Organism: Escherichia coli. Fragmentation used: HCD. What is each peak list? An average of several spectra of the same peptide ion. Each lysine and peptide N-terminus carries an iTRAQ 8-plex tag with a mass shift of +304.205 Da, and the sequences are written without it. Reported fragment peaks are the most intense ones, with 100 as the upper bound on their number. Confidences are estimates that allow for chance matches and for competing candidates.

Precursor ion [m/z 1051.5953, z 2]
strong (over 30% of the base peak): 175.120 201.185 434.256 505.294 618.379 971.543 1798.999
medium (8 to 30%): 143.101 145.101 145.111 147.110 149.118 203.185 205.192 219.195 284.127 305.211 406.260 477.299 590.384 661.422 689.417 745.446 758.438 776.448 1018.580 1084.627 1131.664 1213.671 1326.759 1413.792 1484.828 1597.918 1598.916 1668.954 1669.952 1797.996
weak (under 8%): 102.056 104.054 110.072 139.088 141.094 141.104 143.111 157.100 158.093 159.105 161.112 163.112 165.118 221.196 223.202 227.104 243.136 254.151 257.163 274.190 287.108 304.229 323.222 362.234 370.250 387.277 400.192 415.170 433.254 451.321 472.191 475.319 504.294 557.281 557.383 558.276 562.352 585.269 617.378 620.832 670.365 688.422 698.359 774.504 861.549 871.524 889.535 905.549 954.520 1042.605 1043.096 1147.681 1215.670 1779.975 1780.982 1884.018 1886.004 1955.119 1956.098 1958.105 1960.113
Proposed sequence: EALASLELPEGMGLIVR, 99%
Formula: C86[13C]7H160N23[15N]O28S | Monoisotopic mass: 2101.1760 Da | Share of listed intensity explained: 67% | Source protein: Ribonuclease E (rne, P21513) | Position in protein: 153-169 | Protein's organism: Escherichia coli
Labelled peaks:
y1: 175.120
y2: 274.190
y3: 387.277
y5: 557.383
y6: 688.422
y7: 745.446
y9: 971.543
y10: 1084.627
y11: 1213.671
y12: 1326.759
y13: 1413.792
y14: 1484.828
y15: 1597.918
y16: 1668.954
b1: 434.256
b2: 505.294
b3: 618.379
b4: 689.417
b5: 776.448
b6: 889.535
b7: 1018.580
b8: 1131.664
y1-NH3: 158.093
y2-NH3: 257.163
y3-NH3: 370.250
y9-NH3: 954.520
b5-H2O: 758.438
b6-H2O: 871.524
a1: 406.260
a2: 477.299
a3: 590.384
a4: 661.422
a6: 861.549
prec-H2O^2+: 1042.605
prec-NH3^2+: 1043.096
internal PE: 227.104
internal LE: 243.136
internal PEG: 284.127
internal PEGM: 415.170
internal PEGMG: 472.191
internal PEGMGL: 585.269
Imm-E: 102.056
Imm-M: 104.054
whole tag: 305.211
y15 iso1: 1598.916
y16 iso1: 1669.952